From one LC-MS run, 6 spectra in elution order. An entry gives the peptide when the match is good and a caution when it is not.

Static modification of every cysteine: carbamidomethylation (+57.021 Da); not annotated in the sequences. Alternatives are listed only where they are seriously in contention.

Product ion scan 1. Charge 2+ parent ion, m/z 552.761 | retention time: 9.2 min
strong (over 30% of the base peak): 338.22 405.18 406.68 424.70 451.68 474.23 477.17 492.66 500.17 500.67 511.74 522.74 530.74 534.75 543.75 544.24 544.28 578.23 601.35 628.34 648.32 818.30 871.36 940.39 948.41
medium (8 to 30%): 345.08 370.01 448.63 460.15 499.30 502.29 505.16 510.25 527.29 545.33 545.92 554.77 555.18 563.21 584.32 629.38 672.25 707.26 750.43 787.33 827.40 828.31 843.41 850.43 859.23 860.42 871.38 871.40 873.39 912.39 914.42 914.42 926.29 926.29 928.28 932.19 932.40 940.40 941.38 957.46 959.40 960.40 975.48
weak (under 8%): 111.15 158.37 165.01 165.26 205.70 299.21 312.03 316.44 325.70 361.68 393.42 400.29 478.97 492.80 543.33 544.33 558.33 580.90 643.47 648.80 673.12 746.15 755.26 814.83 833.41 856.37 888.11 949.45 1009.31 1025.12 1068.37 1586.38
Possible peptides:
1. RLQETY(ph)SK (prob. 0.99)
Theoretical neutral mass: 1103.5012 Da
Organism: Homo sapiens
Measured neutral mass: 1103.507 Da
Order not fixed by the main ion series: L2-Q3, S7-K8
Annotation: y(3)-NH3 (460.15), y(3) (477.17), a(4) (499.30), b(4) (527.29), p-H2O++ (543.75), p-NH3++ (544.24), y(4) (578.23), b(5) (628.34), y(5) (707.26), y(6)-NH3 (818.30), b(6) (871.36), b(7)-H2O (940.39), b(7)-NH3 (941.38), y(7) (948.41)

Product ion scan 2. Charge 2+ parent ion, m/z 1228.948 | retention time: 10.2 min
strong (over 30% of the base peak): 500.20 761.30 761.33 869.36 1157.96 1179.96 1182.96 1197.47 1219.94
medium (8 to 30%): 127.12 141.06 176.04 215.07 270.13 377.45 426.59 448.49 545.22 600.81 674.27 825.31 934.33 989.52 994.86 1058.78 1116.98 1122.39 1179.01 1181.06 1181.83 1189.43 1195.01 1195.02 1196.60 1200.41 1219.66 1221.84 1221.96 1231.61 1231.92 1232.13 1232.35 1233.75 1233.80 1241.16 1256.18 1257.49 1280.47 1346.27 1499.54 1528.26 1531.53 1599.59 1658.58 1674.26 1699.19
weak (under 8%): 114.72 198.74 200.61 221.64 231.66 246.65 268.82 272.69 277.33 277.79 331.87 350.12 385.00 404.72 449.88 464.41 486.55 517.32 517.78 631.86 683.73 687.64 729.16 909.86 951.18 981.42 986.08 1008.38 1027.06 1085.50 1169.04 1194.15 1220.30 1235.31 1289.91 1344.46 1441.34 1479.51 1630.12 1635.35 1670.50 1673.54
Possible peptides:
1. SQNSQESTADES(ph)EDDM(ox)SSQASK (prob. 0.20)
2. SQNSQESTADESEDDM(ox)SSQAS(ph)K (prob. 0.20)
3. SQNSQESTADESEDDM(ox)SS(ph)QASK (prob. 0.05)
4. other (prob. 0.55)
Localization is not certain.
Measured neutral mass: 2455.881 Da
Annotation under the best match: b(5) (545.22), b(6) (674.27), b(7) (761.30), y(8) (869.36), p-H3PO4++ (1179.96), p-H2O++ (1219.94), b(12) (1344.46), y(14)-CH4SO (1531.53)

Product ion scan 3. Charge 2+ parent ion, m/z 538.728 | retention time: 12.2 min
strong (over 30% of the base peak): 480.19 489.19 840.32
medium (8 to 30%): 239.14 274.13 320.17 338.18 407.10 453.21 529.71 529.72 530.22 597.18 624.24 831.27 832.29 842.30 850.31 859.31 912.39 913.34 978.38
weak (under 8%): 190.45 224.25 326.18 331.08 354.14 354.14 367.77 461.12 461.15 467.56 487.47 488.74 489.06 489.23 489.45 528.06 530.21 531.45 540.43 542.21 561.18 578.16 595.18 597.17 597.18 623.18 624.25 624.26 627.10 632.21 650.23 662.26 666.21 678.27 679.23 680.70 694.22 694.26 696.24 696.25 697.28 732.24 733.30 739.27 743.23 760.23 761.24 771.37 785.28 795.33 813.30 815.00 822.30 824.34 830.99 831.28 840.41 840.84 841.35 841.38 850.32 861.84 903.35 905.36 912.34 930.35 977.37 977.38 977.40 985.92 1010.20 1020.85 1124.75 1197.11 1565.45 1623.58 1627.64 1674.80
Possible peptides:
1. VHTDY(ph)YAK (prob. 0.90)
2. VHTDYY(ph)AK (prob. 0.10)
Localization is not certain.
Theoretical neutral mass: 1075.4376 Da
Organism: Homo sapiens
Measured neutral mass: 1075.441 Da
Order not fixed by the main ion series: none
Annotation under the best match: b(3)-H2O (320.17), b(3) (338.18), internal HTD (354.14), b(4) (453.21), y(7)-H2O++ (480.19), y(7)++ (489.19), p-H2O++ (529.72), p-NH3++ (530.21), internal HTDY(ph) (597.18), internal TDY(ph)Y (623.18), y(4) (624.24), b(5) (696.24), y(5) (739.27), y(6)-H2O (822.30), y(6) (840.32), b(6) (859.31), b(7)-H2O (912.34), b(7) (930.35), y(7) (977.38)

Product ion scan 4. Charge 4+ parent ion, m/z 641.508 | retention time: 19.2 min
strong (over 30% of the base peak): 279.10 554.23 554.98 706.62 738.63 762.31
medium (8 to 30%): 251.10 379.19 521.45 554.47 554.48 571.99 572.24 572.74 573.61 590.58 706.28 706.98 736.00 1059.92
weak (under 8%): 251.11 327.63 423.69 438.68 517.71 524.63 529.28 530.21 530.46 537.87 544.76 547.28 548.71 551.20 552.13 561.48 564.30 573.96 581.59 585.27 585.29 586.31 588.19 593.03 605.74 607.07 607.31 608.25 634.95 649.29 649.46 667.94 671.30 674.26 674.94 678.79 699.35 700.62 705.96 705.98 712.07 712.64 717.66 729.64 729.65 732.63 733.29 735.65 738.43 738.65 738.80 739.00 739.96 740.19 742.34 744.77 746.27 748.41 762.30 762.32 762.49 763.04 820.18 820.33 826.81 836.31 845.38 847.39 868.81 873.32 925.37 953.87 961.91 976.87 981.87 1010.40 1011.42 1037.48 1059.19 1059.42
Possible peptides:
1. DYAPPPRDYTY(ph)RDY(ph)GHSSSR (prob. 0.60)
2. DYAPPPRDY(ph)TYRDY(ph)GHSSSR (prob. 0.25)
3. other (prob. 0.15)
Localization is not certain.
Measured neutral mass: 2562.003 Da
Annotation under the best match: a(2) (251.10), b(2) (279.10), y(12)+++ (551.20), y(17)++++ (554.23), y(17)++++ M+1 (554.47), y(17)++++ M+1 (554.48), y(18)++++ (571.99), y(18)++++ M+1 (572.24), y(9)++ (572.74), y(16)+++ (706.28), y(16)+++ M+1 (706.62), y(17)+++ (738.63), y(11)++ (744.77), y(18)+++ (762.31), y(7) (873.32), y(15)++ (1010.40)

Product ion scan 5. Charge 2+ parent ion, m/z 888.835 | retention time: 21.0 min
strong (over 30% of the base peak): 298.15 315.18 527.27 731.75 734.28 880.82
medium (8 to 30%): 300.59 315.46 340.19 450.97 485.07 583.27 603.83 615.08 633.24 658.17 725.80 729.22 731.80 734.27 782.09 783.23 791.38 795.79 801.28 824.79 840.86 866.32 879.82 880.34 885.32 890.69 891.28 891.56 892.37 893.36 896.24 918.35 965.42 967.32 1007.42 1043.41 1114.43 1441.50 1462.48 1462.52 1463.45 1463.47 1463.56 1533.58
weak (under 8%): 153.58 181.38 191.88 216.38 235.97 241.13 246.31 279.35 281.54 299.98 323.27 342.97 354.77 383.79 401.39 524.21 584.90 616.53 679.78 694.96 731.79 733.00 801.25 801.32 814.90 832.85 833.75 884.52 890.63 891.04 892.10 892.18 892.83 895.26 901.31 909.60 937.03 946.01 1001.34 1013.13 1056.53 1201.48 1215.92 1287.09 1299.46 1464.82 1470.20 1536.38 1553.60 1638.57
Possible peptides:
1. WKPDY(ph)DSAASEY(ph)GK (prob. 0.85)
2. other (prob. 0.15)
Theoretical neutral mass: 1775.6481 Da
Organism: Homo sapiens
Measured neutral mass: 1775.655 Da
Order not fixed by the main ion series: P3-D4, Y5-D6, S7-A8, S10-K14
Annotation: b(2)-NH3 (298.15), b(2) (315.18), b(4) (527.27), internal PDY(ph)DS (658.17), internal PDY(ph)DSA (729.22), y(12)++ (731.75), y(6) (734.27), y(13)++ (795.79), p-H2O++ (879.82), b(6) (885.32), b(9) (1114.43), y(12) (1462.48)

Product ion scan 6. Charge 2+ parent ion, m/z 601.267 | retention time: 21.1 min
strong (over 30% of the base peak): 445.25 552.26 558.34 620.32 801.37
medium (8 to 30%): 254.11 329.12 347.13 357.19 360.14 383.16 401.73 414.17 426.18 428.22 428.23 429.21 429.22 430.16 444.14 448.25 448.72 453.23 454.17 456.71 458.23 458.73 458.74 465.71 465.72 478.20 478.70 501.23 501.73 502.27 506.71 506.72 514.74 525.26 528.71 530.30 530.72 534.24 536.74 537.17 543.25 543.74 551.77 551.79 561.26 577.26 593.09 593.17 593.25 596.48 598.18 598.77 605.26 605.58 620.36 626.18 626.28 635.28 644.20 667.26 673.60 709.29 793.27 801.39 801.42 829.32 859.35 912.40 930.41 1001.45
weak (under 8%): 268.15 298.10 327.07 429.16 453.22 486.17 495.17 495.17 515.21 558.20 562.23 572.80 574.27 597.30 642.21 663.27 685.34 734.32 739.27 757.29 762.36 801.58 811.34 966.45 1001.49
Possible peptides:
1. EAAEY(ph)IAQAR (prob. 0.99)
Theoretical neutral mass: 1200.5176 Da
Organism: Homo sapiens
Measured neutral mass: 1200.519 Da
Order not fixed by the main ion series: A7-R10
Annotation: b(3)-H2O (254.11), y(3)-NH3 (357.19), b(4)-H2O (383.16), y(4)-NH3 (428.23), y(4) (445.25), y(7)-H2O++ (456.71), y(7)++ (465.71), internal EY(ph)I (486.17), y(8)++ (501.23), y(9)++ (536.74), y(5) (558.34), b(5)-H2O (626.18), b(5) (644.20), b(6)-H2O (739.27), b(6) (757.29), y(6) (801.37), y(7)-H2O (912.40), y(7) (930.41), y(8) (1001.45)

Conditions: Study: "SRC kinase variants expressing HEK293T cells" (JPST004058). Sample species: Homo sapiens. HEK293T cells expressing GFP-fused SRC kinase domain variants were compared with GFP-only control cells. Phosphopeptides were enriched and analysed by phosphoproteomics to study the effects of the variants. For digestion, trypsin was used.